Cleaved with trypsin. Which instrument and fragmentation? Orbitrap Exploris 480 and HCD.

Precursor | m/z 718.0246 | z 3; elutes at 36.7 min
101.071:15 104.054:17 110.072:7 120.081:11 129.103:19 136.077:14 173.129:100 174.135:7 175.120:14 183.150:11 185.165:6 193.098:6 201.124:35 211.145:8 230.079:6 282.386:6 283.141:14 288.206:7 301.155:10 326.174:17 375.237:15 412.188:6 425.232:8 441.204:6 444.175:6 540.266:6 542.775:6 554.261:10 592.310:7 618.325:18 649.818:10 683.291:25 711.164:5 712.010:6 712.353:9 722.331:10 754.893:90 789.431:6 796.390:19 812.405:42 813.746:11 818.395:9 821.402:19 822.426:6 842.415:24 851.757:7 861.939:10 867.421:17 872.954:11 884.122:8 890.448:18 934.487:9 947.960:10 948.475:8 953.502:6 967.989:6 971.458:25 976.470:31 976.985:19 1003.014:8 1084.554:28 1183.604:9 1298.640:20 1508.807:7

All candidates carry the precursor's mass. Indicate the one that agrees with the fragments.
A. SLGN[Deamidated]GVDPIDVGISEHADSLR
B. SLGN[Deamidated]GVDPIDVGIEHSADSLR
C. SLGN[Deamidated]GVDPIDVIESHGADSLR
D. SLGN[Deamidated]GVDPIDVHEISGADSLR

C, i.e. SLGN[Deamidated]GVDPIDVIESHGADSLR. Matched b and y ions by option: 17 for A, 17 for B, 20 for C and 18 for D.

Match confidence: confident, 99%
Fragment ions: 175.120: y1+, 288.206: y2+, 375.237: y3+, 618.325: y6+, 842.415: y8+, 971.458: y9+, 1084.554: y10+, 542.775: y10++, 1183.604: y11+, 592.310: y11++, 1298.640: y12+, 649.818: y12++, 754.893: y14++, 812.405: y15++, 861.939: y16++, 890.448: y17++, 947.960: y18++, 976.470: y19++, 201.124: b2+, 796.390: b16++, 301.155: y6-NH3++, 412.188: b5-H2O+, 173.129: a2+, 712.353: prec-NH3+++, 183.150: internal PI-CO, 211.145: internal PI, 230.079: internal GN[Deamidated]G, 326.174: internal DPI, 110.072: imm(H), 174.135: a2+ isotope